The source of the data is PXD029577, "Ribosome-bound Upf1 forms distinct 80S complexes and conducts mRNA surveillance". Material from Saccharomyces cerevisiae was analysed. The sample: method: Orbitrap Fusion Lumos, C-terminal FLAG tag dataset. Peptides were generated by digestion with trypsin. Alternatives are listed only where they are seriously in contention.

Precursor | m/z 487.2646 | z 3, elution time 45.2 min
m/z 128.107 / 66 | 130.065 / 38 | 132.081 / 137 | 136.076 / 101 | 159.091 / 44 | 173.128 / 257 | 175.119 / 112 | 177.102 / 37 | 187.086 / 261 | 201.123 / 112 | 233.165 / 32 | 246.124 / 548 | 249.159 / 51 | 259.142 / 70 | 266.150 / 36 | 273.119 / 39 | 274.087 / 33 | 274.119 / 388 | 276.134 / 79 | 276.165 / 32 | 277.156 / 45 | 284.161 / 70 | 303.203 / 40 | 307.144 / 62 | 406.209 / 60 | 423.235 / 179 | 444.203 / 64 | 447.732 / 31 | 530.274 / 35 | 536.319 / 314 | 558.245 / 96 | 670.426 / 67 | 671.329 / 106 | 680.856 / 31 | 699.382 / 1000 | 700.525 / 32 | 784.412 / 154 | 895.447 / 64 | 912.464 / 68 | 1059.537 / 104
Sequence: VTSLFQLLNHC[Carbamidomethyl]K
Match confidence: almost certain
Elemental formula: C65H106N18O18S | Monoisotopic mass: 1458.7653 Da | Mass error: +4.5 ppm | Bond coverage: 9 of 11 | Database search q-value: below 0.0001 | From protein: DNA mismatch repair protein MSH2 (MSH2, P25847) | Stretches of unproven order: S3-L4, C11-K12
Labelled peaks:
m/z 128.107 / 66 <?> | 130.065 / 38 <?> | 132.081 / 137 <?> | 136.076 / 101 <?> | 159.091 / 44 <?> | 173.128 / 257 <a2> | 175.119 / 112 <?> | 177.102 / 37 <?> | 187.086 / 261 <?> | 201.123 / 112 <b2> | 233.165 / 32 <?> | 246.124 / 548 <?> | 249.159 / 51 <?> | 259.142 / 70 <?> | 266.150 / 36 <?> | 273.119 / 39 <?> | 274.087 / 33 <?> | 274.119 / 388 <?> | 276.134 / 79 <?> | 276.165 / 32 <?> | 277.156 / 45 <?> | 284.161 / 70 <?> | 303.203 / 40 <?> | 307.144 / 62 <y2> | 406.209 / 60 <?> | 423.235 / 179 <?> | 444.203 / 64 <y3> | 447.732 / 31 <?> | 530.274 / 35 <y8++> | 536.319 / 314 <?> | 558.245 / 96 <y4> | 670.426 / 67 <?> | 671.329 / 106 <y5> | 680.856 / 31 <y11++> | 699.382 / 1000 <?> | 700.525 / 32 <?> | 784.412 / 154 <y6> | 895.447 / 64 <y7-NH3> | 912.464 / 68 <y7> | 1059.537 / 104 <y8>